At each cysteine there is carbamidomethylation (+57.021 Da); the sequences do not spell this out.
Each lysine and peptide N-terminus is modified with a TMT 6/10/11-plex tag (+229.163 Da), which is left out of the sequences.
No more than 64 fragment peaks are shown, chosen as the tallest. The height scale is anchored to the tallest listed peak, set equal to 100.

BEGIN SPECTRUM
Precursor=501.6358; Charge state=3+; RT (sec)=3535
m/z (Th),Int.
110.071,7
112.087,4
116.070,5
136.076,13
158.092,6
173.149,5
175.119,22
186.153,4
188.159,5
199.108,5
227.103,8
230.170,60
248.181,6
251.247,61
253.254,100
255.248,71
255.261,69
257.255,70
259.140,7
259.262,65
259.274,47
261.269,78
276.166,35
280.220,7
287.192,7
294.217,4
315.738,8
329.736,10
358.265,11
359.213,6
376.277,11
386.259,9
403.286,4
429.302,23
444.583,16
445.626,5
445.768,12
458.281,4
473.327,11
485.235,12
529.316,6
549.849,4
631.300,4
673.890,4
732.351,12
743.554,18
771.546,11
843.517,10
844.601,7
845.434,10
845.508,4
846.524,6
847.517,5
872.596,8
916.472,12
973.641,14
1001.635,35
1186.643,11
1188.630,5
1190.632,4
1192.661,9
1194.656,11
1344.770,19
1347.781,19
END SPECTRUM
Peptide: KAITEPETR
Confidence: 99%
Close rivals: none in contention
Elemental formula: C60[13C]8H117N15[15N]2O20 | Calculated mass: 1501.8870 Da | Error: -0.9 ppm | Protein match: Serine/threonine-protein kinase PLK (MGAL_10B040070, A0A8B6GCK2) | Position in protein: 120-128 | Stretches of unproven order: none
Ions assigned: 230.170 (intact tag); 276.166 (y_2+); 1001.635 (b_5+); 175.119 (y_1+); 743.554 (a_3+); 973.641 (a_5+); 916.472 (y_8+); 485.235 (y_4-NH3+); 732.351 (y_6+); 771.546 (b_3+); 845.434 (y_7+); 329.736 (b_2++); 872.596 (b_4+); 844.601 (a_4+); 259.140 (y_2-NH3+); 158.092 (y_1-NH3+); 631.300 (y_5+); 549.849 (b_6++); 112.087 (Imm-R-NH3); 294.217 (b_1++)

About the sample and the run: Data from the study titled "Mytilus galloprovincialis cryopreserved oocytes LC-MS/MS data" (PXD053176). The sample analysed here came from Mytilus galloprovincialis. The sample: material: oocytes; multiplexed conditions: seawater control, DMSO 1.5 M, ethylene glycol 1.5 M, each cryoprotectant with flash freezing or monitored slow freezing; fraction: 4. The proteins underwent trypsin digestion. Acquired on LTQ Orbitrap Elite.